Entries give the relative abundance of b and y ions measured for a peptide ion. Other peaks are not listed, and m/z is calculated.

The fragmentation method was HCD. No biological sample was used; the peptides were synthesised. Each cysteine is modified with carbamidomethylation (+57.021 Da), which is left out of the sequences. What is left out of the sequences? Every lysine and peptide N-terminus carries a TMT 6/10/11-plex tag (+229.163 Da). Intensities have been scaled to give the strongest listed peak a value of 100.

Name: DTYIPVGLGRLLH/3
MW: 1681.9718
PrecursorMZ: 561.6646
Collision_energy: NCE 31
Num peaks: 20
156.077 30 y(1)
269.161 2 y(2)
345.197 1 b(1)
354.729 2 y(6)^2
383.240 9 y(7)^2
432.774 3 y(8)^2
446.245 11 b(2)
481.301 75 y(9)^2
537.843 3 y(10)^2
595.367 16 y(5)
609.308 86 b(3)
651.374 3 b(10)^2
707.916 8 b(11)^2
722.392 100 b(4)
764.458 39 b(12)^2
765.473 73 y(7)
864.541 16 y(8)
918.513 2 b(6)
961.594 39 y(9)
975.535 3 b(7)

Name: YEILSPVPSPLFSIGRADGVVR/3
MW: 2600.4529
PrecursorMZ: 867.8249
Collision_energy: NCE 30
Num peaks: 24
175.119 36 y(1)
274.187 2 y(2)
393.234 18 b(1)
430.277 74 y(4)
515.294 4 y(10)^2
522.276 36 b(2)
616.341 4 y(6)
635.360 33 b(3)
693.896 6 y(13)^2
748.444 37 b(4)
785.939 26 y(15)^2
835.476 61 b(5)
883.999 73 y(17)^2
927.515 67 y(18)^2
932.529 3 b(6)
984.057 48 y(19)^2
993.567 4 b(16)^2
1031.597 42 b(7)
1040.599 37 y(20)^2
1086.599 100 b(18)^2
1105.121 32 y(21)^2
1164.644 11 b(20)^2
1214.178 33 b(21)^2
1215.682 15 b(9)

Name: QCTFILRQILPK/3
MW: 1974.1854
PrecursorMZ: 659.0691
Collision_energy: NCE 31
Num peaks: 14
120.081 9 imm(F)
237.168 7 y(2)^2
293.710 1 y(3)^2
358.229 15 b(1)
376.276 21 y(1)
473.328 100 y(2)
492.332 4 y(6)^2
518.259 7 b(2)
548.874 3 y(7)^2
574.826 22 b(7)^2
586.413 21 y(3)
605.416 3 y(8)^2
619.307 12 b(3)
638.855 11 b(8)^2